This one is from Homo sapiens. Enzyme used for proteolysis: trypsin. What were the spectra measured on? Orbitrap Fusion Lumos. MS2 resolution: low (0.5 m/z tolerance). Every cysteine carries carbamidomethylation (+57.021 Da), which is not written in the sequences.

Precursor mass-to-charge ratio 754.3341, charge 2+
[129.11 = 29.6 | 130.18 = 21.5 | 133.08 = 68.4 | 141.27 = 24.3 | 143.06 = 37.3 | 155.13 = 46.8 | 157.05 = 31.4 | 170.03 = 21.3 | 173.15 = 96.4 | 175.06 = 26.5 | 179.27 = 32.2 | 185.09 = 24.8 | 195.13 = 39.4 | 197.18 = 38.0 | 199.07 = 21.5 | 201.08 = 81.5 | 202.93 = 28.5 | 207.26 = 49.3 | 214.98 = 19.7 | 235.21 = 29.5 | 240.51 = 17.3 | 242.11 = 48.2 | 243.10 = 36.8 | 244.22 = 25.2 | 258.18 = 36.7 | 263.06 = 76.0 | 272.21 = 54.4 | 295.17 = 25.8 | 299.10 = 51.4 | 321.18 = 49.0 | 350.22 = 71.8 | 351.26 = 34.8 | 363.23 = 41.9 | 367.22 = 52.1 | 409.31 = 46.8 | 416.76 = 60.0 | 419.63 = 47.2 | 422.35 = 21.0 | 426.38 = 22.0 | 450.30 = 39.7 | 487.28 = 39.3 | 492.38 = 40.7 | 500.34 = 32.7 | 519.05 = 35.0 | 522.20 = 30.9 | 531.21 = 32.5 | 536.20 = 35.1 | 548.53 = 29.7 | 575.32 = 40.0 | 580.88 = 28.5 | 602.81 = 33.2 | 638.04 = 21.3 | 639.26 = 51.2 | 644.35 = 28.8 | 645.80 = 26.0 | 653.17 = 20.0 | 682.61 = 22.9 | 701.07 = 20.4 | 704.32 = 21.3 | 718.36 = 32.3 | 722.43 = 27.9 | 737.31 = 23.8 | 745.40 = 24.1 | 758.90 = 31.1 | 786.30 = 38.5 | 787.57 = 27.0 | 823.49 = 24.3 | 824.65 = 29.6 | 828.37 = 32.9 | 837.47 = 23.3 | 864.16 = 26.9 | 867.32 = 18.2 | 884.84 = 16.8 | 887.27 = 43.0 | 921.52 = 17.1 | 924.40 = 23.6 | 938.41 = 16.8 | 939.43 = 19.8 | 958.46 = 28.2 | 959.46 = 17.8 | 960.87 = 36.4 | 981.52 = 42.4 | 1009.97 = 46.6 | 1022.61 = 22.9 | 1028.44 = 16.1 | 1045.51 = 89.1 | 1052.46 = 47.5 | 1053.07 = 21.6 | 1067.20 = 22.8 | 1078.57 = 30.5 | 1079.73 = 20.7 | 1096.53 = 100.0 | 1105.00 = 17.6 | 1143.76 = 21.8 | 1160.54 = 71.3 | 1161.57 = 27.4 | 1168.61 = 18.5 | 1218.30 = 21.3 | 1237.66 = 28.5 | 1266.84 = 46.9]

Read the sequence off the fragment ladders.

The uncharged mass of the precursor at m/z 754.3341 (2+) is 1506.654 Da.

Starting from water plus a proton (19.018), the y series reads from the C-terminus:
y? 363.23: +344.21 = a stretch of undetermined residues
y? 492.38: +129.15 = E
y? 639.26: +146.88 = possibly F, or M(+15.99)
y? 786.30: +147.04 = F
y? 887.27: +100.97 = T
y? 958.46: +71.19 = A
y? 1045.51: +87.05 = S
y? 1160.54: +115.03 = D
MH+ - last y ion: 347.12 = a stretch of undetermined residues

b ladder (N-terminus first), start = proton (1.007):
b2 201.08: +200.07 = a gap that could be A + E, or L/I + S, or T + V
b? 722.43: +521.35 = a stretch of undetermined residues

Given the precursor mass, the b ion at 201.08 and the y ion at 1160.54 break bonds that are 147.05 apart: F

Sequence with mass gaps: <200.07>FDSATF<146.88>E<344.21>.

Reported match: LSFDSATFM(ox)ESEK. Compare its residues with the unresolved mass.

The gap of 200.07 is LS, calculated 200.116.
The gap of 146.88 is M(ox), calculated 147.035.
The gap of 344.21 is SEK, calculated 344.170.
Its calculated mass is 1506.655 Da, and the precursor gives 1506.654.

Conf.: very high, 99%
Identified fragments:
* 129.11 = y(1)-18
* 173.15 = a(2)
* 201.08 = b(2)
* 363.23 = y(3)
* 492.38 = y(4)
* 580.88 = y(10)^2+
* 639.26 = y(5)
* 704.32 = b(7)-18
* 722.43 = b(7)
* 745.40 = parent-18^2+
* 786.30 = y(6)
* 887.27 = y(7)
* 958.46 = y(8)
* 959.46 = y(8) isotope
* 1028.44 = y(9)-17
* 1045.51 = y(9)
* 1160.54 = y(10)
* 1161.57 = y(10) isotope